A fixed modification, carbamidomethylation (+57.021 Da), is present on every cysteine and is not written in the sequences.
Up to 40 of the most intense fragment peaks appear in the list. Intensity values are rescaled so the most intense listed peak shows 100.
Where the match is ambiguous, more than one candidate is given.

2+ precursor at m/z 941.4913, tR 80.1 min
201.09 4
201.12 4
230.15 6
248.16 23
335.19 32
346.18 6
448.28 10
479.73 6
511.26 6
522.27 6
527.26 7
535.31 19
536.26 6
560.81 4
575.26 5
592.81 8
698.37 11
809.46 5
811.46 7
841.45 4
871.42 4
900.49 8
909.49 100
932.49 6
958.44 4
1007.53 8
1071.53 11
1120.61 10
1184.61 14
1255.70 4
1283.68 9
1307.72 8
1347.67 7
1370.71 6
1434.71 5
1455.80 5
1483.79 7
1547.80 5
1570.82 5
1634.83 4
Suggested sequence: AEAM[Oxidation]RPAQSILYSLSTK 0.99
Mods: oxidation on M4
Bonds covered: 10 of 16
Taxon: Bombyx mori
Precursor neutral mass: 1880.968 Da
Ion assignments: b2 201.09 | internal SI 201.12 | y2-H2O 230.15 | y2 248.16 | y3 335.19 | y4 448.28 | b9(2+) 479.73 | b5-CH4SO 511.26 | b10-H2O(2+) 527.26 | y5 535.31 | b5 575.26 | b11(2+) 592.81 | y6 698.37 | y15-CH4SO(2+) 809.46 | y7 811.46 | y15(2+) 841.45 | b8 871.42 | precursor-CH4SO(2+) 909.49 | precursor-H2O(2+) 932.49 | b9 958.44 | b10-CH4SO 1007.53 | b10 1071.53 | b11-CH4SO 1120.61 | b11 1184.61 | b12-CH4SO 1283.68 | y12 1307.72 | b12 1347.67 | b13-CH4SO 1370.71 | b13 1434.71 | b14-CH4SO 1483.79 | b14 1547.80 | b15-CH4SO 1570.82 | b15 1634.83

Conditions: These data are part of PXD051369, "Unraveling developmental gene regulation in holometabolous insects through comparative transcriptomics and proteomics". The sample material stems from Bombyx mori. Sample conditions: material: whole animal; time: egg, freshly laid (white); stage: egg. The peptides come from proteins digested with trypsin. The peptide ions were fragmented by HCD; the mass spectrometer was Orbitrap Exploris 480.